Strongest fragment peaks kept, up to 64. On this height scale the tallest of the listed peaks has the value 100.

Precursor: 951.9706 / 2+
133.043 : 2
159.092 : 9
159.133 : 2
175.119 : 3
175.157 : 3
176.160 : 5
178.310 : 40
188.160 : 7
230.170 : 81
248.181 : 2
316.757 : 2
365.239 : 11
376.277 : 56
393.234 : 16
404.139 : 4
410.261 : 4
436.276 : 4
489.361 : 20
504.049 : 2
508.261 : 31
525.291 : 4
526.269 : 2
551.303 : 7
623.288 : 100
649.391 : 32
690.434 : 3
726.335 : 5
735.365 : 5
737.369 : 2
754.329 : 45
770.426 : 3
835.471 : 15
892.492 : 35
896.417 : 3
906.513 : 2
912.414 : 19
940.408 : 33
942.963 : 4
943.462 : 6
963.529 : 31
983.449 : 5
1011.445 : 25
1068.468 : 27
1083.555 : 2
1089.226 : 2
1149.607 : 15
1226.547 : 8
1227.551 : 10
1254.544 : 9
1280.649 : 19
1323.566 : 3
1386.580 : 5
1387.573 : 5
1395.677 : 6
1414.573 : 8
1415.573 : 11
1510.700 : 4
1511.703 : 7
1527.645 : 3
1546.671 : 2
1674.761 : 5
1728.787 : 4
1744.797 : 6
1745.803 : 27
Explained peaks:
ion	m/z
y1 +K(tmt)	376.277
y2 +I	489.361
y3 +C(cam)	649.391
y4 +W	835.471
y5 +G	892.492
y6 +A	963.529
y7 +W	1149.607
y8 +M	1280.649
y9 +D	1395.677
y10 +D	1510.700
b1 +(tmt)-Y	393.234
b2 +D	508.261
b3 +D	623.288
b4 +M	754.329
b5 +W	940.408
b6 +A	1011.445
b7 +G	1068.468
b8 +W	1254.544
b9 +C(cam)	1414.573
a1	365.239
a4	726.335
a5	912.414
a6	983.449
a8	1226.547
a9	1386.580
precursor-H2O²⁺	942.963
precursor-NH3²⁺	943.462
internal-GWC(cam)	404.139
C(cam) immonium	133.043
W immonium	159.092
cleaved tag	230.170
a8 isotope	1227.551
a9 isotope	1387.573
b9 isotope	1415.573
Call: (tmt)-YDDMWAGWC(cam)IK(tmt)
Est. probability: 99%
PTMs: a TMT 6/10/11-plex tag on the N-terminus, carbamidomethylation on C9 and a TMT 6/10/11-plex tag on K11 | Formula: C82[13C]8H129N17[15N]2O22S2 | Precursor mass error: +3.0 ppm | Matched intensity: 81% | Bond coverage: 10 of 10 | Order taken from the database: none

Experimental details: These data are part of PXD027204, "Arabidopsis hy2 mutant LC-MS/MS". The material is from Arabidopsis thaliana. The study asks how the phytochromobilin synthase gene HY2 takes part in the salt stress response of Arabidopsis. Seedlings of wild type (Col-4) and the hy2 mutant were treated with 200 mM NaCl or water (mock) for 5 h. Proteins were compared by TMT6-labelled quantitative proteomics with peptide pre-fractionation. Experimental condition: strain: Col-4; material: seedlings; genotype: wild type; medium: half-strength Murashige and Skoog, 1% sucrose, agar; fraction: 5. The digest was prepared with trypsin. Fragmentation was carried out by HCD, with Orbitrap Fusion Lumos as the instrument.